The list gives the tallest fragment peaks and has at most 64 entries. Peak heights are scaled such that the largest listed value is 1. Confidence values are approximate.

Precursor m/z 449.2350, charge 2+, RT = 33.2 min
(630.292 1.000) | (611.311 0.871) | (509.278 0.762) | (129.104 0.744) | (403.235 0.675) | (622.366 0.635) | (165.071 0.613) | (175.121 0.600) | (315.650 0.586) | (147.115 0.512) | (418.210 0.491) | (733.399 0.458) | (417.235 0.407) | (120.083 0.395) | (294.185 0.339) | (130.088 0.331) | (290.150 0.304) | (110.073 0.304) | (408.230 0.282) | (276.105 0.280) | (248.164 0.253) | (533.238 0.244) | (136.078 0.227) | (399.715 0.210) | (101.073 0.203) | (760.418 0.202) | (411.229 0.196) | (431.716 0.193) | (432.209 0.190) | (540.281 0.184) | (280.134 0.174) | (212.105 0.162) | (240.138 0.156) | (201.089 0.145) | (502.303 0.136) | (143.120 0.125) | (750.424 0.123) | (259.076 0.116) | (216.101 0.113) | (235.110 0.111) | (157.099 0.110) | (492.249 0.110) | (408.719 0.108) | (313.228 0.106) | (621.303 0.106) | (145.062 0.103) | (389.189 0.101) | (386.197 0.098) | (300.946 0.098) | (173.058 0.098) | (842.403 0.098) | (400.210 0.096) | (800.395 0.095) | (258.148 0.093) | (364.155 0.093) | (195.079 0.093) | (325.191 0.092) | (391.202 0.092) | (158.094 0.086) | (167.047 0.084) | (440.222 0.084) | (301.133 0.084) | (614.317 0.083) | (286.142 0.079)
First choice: M[Oxidation]QLTNFK
Probability: 0.99
Other candidates: none
Mods: oxidation on M1
Formula: C39H64N10O12S
Monoisotopic mass: 896.4426 Da
Matched intensity: 39%
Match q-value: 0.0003
Protein's organism: Leuconostoc gasicomitatum
Order taken from the database: none
Peak labels:
(630.292 1.000) (?) | (611.311 0.871) (?) | (509.278 0.762) (y4) | (129.104 0.744) (y1-H2O) | (403.235 0.675) (?) | (622.366 0.635) (y5) | (165.071 0.613) (?) | (175.121 0.600) (?) | (315.650 0.586) (?) | (147.115 0.512) (y1) | (418.210 0.491) (?) | (733.399 0.458) (y6-NH3) | (417.235 0.407) (p-CH4SO(2+)) | (120.083 0.395) (immonium F) | (294.185 0.339) (y2) | (130.088 0.331) (y1-NH3) | (290.150 0.304) (?) | (110.073 0.304) (?) | (408.230 0.282) (y3) | (276.105 0.280) (b2) | (248.164 0.253) (?) | (533.238 0.244) (?) | (136.078 0.227) (?) | (399.715 0.210) (?) | (101.073 0.203) (immonium Q) | (760.418 0.202) (?) | (411.229 0.196) (?) | (431.716 0.193) (?) | (432.209 0.190) (?) | (540.281 0.184) (b5-CH4SO) | (280.134 0.174) (?) | (212.105 0.162) (b2-CH4SO) | (240.138 0.156) (?) | (201.089 0.145) (?) | (502.303 0.136) (?) | (143.120 0.125) (?) | (750.424 0.123) (y6) | (259.076 0.116) (b2-NH3) | (216.101 0.113) (?) | (235.110 0.111) (?) | (157.099 0.110) (?) | (492.249 0.110) (y4-NH3) | (408.719 0.108) (?) | (313.228 0.106) (?) | (621.303 0.106) (?) | (145.062 0.103) (?) | (389.189 0.101) (b3) | (386.197 0.098) (?) | (300.946 0.098) (?) | (173.058 0.098) (?) | (842.403 0.098) (?) | (400.210 0.096) (?) | (800.395 0.095) (?) | (258.148 0.093) (?) | (364.155 0.093) (?) | (195.079 0.093) (?) | (325.191 0.092) (b3-CH4SO) | (391.202 0.092) (y3-NH3) | (158.094 0.086) (?) | (167.047 0.084) (?) | (440.222 0.084) (?) | (301.133 0.084) (?) | (614.317 0.083) (?) | (286.142 0.079) (?)

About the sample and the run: The sample: material: bacterial cells; medium: meat simulation medium; time: exponential growth phase. Protease for the digest: trypsin. The mass spectrometer used was Q Exactive HF-X, with HCD as the fragmentation method.